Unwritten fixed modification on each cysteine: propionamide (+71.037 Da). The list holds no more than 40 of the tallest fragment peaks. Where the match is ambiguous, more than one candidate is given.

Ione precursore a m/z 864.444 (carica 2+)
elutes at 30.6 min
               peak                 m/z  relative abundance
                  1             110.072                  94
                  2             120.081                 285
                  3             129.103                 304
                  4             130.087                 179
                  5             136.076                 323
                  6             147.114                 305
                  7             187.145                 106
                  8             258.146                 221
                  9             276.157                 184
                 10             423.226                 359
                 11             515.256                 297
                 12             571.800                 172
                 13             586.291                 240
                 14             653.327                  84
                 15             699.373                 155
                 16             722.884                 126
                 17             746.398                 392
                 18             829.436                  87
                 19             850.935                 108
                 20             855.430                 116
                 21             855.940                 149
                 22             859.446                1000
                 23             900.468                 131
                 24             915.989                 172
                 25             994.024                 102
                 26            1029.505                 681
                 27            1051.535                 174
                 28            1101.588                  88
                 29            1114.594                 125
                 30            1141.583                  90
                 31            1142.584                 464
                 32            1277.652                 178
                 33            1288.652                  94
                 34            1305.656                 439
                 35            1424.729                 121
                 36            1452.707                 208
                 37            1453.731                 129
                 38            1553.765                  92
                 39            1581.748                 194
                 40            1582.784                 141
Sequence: APDRPTYVEIYFEK (confidence 0.99)
Fragment ions: 147.114 -> y1, 276.157 -> y2, 423.226 -> y3, 586.291 -> y4, 699.373 -> y5, 1288.652 -> y10, 722.884 -> y11++, 900.468 -> b8, 1029.505 -> b9, 515.256 -> b9++, 1142.584 -> b10, 571.800 -> b10++, 1305.656 -> b11, 653.327 -> b11++, 1452.707 -> b12, 1581.748 -> b13, 129.103 -> y1-H2O, 130.087 -> y1-NH3, 258.146 -> y2-H2O, 1114.594 -> a10, 1277.652 -> a11, 1424.729 -> a12, 1553.765 -> a13, 855.430 -> precursor-H2O++, 120.081 -> imm. F, 136.076 -> imm. Y, 855.940 -> precursor-H2O++ isotope

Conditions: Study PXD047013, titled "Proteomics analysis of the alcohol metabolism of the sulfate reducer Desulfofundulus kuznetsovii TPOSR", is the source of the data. organism=Desulfofundulus sp. TPOSR. Sample conditions: strain: TPOSR (DSM 110707); genome: GCF_011393055.1; material: cells; treatment: lactate (20 mM) as electron donor; time: mid-exponential phase. Protease: trypsin. How were the spectra acquired? On Orbitrap Exploris 480, using HCD.